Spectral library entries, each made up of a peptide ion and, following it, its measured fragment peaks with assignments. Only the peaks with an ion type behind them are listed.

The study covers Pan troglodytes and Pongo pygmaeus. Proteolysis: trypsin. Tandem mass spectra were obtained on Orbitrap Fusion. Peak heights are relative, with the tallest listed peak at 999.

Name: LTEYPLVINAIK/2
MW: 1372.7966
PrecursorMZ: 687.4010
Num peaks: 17
102.056 183 immonium E
130.084 183 y1-NH3
136.077 472 immonium Y
197.125 406 b2-H2O
215.137 433 b2
260.200 183 y2
326.172 618 b3-H2O
394.168 140 int(TEY)
445.283 339 y4
489.233 146 b4-H2O
558.359 294 y5
657.432 366 y6
678.420 367 p-H2O^2
770.499 147 y7
867.579 999 y8
1030.640 256 y9
1159.692 292 y10
Certainty: 99%

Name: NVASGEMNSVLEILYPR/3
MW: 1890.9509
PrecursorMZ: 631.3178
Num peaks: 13
186.124 185 a2
272.172 139 y2
285.153 139 b3
435.228 371 y3
548.322 178 y4
558.251 93 b6
661.395 152 y5
790.453 325 y6
803.351 139 b8
872.352 105 b9-H2O
890.378 139 b9
903.539 999 y7
989.439 93 b10
Certainty: 99%

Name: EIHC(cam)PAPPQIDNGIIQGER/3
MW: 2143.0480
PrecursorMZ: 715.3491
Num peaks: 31
110.071 103 immonium H
175.120 180 y1
195.112 103 int(PP)
226.121 213 int(PQ)
298.096 103 int(HC(cam))
323.174 305 int(PPQ)
361.178 162 y3
380.200 284 b3
403.183 181 b7^2
454.232 129 int(PQID)
489.243 309 y4
512.228 206 a4
522.210 181 b4-H2O
540.231 361 b4
602.328 626 y5
637.277 187 b5
670.354 103 y12^2
708.311 999 b6
772.435 486 y7
886.478 537 y8
983.475 357 y9-H2O
1001.518 281 y9
1013.440 129 b9-NH3
1030.473 518 b9
1097.560 169 y10-NH3
1114.588 649 y10
1143.579 136 b10
1242.656 143 y11
1322.667 129 y12-NH3
1339.685 331 y12
1436.767 472 y13
Certainty: 99%